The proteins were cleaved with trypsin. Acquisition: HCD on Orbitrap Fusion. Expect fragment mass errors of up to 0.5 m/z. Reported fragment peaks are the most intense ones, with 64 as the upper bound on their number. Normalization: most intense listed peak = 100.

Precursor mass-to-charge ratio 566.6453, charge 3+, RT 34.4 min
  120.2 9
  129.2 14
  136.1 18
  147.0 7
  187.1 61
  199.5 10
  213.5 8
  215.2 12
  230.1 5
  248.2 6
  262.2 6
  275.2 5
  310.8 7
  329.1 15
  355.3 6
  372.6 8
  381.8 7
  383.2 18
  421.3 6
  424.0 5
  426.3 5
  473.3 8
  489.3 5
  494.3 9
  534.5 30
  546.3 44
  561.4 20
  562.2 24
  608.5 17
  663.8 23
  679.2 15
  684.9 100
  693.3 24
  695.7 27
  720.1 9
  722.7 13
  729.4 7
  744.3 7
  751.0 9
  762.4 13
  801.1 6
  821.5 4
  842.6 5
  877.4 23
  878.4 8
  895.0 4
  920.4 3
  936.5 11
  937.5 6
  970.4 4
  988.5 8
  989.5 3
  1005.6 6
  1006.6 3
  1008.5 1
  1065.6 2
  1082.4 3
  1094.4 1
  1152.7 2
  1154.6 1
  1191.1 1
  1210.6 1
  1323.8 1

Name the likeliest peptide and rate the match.
RIIYFQDEGSLTKK
Reliability: firm, 99%

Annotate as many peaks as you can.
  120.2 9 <immonium F>
  129.2 14 <?>
  136.1 18 <immonium Y>
  147.0 7 <y1>
  187.1 61 <?>
  199.5 10 <?>
  213.5 8 <?>
  215.2 12 <?>
  230.1 5 <?>
  248.2 6 <?>
  262.2 6 <?>
  275.2 5 <y2>
  310.8 7 <?>
  329.1 15 <?>
  355.3 6 <a3>
  372.6 8 <?>
  381.8 7 <y7++>
  383.2 18 <b3>
  421.3 6 <?>
  424.0 5 <?>
  426.3 5 <?>
  473.3 8 <?>
  489.3 5 <y4>
  494.3 9 <y9-H2O++>
  534.5 30 <?>
  546.3 44 <b4>
  561.4 20 <?>
  562.2 24 <b9++>
  608.5 17 <?>
  663.8 23 <?>
  679.2 15 <?>
  684.9 100 <?>
  693.3 24 <b5>
  695.7 27 <?>
  720.1 9 <?>
  722.7 13 <?>
  729.4 7 <?>
  744.3 7 <y7-H2O>
  751.0 9 <?>
  762.4 13 <y7>
  801.1 6 <?>
  821.5 4 <b6>
  842.6 5 <?>
  877.4 23 <y8>
  878.4 8 <y8 isotope>
  895.0 4 <?>
  920.4 3 <?>
  936.5 11 <b7>
  937.5 6 <b7 isotope>
  970.4 4 <?>
  988.5 8 <?>
  989.5 3 <?>
  1005.6 6 <y9>
  1006.6 3 <y9 isotope>
  1008.5 1 <?>
  1065.6 2 <b8>
  1082.4 3 <?>
  1094.4 1 <?>
  1152.7 2 <y10>
  1154.6 1 <?>
  1191.1 1 <?>
  1210.6 1 <?>
  1323.8 1 <?>

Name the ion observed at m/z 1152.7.
m/z 1152.7, ion y10, the last 10 residues (FQDEGSLTKK), charge 1+.